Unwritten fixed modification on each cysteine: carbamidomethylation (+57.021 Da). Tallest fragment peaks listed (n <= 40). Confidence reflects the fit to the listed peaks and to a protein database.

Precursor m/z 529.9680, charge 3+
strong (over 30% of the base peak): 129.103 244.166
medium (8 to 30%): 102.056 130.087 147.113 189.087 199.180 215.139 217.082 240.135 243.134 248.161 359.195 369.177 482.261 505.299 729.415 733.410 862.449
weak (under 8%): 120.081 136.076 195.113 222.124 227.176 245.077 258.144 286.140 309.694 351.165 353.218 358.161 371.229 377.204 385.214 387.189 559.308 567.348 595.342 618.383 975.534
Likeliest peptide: EKELLIEDLKETK [0.99]
Calculated monoisotopic mass: 1586.8767 Da
Intensity explained: 63%
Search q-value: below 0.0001
Stretches of unproven order: E1-K2
What each peak is: a1 102.056; y1-H2O 129.103; y1-NH3 130.087; y1 147.113; b2-H2O 240.135; y2 248.161; b2 258.144; y5²⁺ 309.694; int KEL-H2O 353.218; int IED 358.161; a3 359.195; b3-H2O 369.177; int KEL 371.229; y3 377.204; b3 387.189; b4-H2O 482.261; y4 505.299; b5-H2O 595.342; y5 618.383; y6 733.410; y7 862.449; y8 975.534

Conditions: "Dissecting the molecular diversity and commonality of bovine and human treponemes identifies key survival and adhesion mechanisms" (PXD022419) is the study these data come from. Recorded for this sample: material: cell pellet. Digestion enzyme: trypsin. Acquisition was done on Q Exactive.